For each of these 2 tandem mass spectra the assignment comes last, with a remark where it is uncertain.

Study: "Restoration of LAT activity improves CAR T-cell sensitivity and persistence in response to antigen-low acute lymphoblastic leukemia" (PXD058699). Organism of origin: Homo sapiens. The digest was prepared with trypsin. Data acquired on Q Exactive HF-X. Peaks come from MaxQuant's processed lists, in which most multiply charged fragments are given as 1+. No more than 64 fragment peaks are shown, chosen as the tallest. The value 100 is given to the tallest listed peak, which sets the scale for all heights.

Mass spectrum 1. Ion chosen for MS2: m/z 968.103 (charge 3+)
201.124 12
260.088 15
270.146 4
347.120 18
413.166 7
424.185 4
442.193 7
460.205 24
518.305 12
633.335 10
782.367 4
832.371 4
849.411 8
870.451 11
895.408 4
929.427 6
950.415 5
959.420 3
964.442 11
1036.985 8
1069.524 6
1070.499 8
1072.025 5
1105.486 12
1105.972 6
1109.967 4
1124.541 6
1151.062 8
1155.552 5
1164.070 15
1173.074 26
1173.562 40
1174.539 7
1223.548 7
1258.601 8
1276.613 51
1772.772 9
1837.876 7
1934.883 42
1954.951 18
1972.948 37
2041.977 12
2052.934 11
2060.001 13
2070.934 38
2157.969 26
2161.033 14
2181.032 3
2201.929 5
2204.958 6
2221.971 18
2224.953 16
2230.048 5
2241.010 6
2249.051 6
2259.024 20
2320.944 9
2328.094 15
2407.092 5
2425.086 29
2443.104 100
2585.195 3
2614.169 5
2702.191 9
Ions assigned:
| m/z | ion |
|---|---|
| 518.305 | y4 |
| 633.335 | y5 |
| 849.411 | y7 |
| 964.442 | y8 |
| 1276.613 | y11 |
| 2070.934 | y18 |
| 2157.969 | y19 |
| 2259.024 | y20 |
| 2443.104 | y22 |
| 2702.191 | y25 |
| 201.124 | b2 |
| 460.205 | b5 |
| 832.371 | b9 |
| 929.427 | b10 |
| 1258.601 | y11-H2O |
| 1972.948 | y18-H3PO4 |
| 2052.934 | y18-H2O |
| 2060.001 | y19-H3PO4 |
| 2161.033 | y20-H3PO4 |
| 2241.010 | y20-H2O |
| 1124.541 | y21-H3PO4 2+ |
| 2425.086 | y22-H2O |
| 1173.074 | y22-H3PO4 2+ |
| 270.146 | b3-H2O |
| 442.193 | b5-H2O |
| 260.088 | internal SGD |
| 347.120 | internal SSGD |
Peptide matches:
1) LSSGDPSTSPSLSQTT(+79.97)PSKDTDDQSRK	0.55
2) LSSGDPSTSPSLS(+79.97)QTTPSKDTDDQSRK	0.15
3) LSSGDPSTSPSLSQT(+79.97)TPSKDTDDQSRK	0.05
4) LSSGDPSTSPS(+79.97)LSQTTPSKDTDDQSRK	0.05
The site of the modification is ambiguous.
Neutral mass: 2901.287 Da

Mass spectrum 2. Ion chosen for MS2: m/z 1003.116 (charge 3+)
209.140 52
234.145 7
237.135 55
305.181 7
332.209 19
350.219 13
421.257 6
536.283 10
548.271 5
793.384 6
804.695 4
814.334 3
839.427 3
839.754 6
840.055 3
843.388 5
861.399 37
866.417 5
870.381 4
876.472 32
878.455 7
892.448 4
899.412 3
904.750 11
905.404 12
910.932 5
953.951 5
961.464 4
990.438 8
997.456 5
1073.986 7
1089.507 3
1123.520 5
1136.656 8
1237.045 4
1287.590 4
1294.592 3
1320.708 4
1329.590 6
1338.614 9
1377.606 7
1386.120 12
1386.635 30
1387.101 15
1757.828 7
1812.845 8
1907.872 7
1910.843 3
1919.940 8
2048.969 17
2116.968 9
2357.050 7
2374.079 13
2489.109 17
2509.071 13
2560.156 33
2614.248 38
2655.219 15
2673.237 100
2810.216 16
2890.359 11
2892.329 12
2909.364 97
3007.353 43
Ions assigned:
| m/z | ion |
|---|---|
| 234.145 | y2 |
| 305.181 | y3 |
| 548.271 | y5 |
| 861.399 | y8 |
| 990.438 | y9 |
| 1089.507 | y10 |
| 1386.120 | y24 2+ |
| 237.135 | b2 |
| 350.219 | b3 |
| 421.257 | b4 |
| 536.283 | b5 |
| 793.384 | b7 |
| 892.448 | b8 |
| 1073.986 | b18 2+ |
| 843.388 | y8-H2O |
| 1386.635 | y13-H3PO4 |
| 1757.828 | y16-H3PO4 |
| 2116.968 | y19-H3PO4 |
| 1123.520 | y20-H3PO4 2+ |
| 2374.079 | y21-H3PO4 |
| 2489.109 | y22-H3PO4 |
| 2560.156 | y23-H3PO4 |
| 2673.237 | y24-H3PO4 |
| 1377.606 | y24-NH3 2+ |
| 332.209 | b3-H2O |
| 910.932 | b16-H3PO4 2+ |
| 1919.940 | b17-H3PO4 |
| 2048.969 | b18-H3PO4 |
| 1338.614 | b24-H3PO4 2+ |
| 209.140 | a2 |
| 997.456 | parent-NH3 3+ |
| 3007.353 | parent |
Peptide matches:
1) HVIADQEVMETNRVES(+79.97)VEPSENEASK	0.95
Neutral mass: 3006.326 Da
Order taken from the database: H1-V2, Q6-E7, M9-S16, P19-E21, N22-E23, S25-K26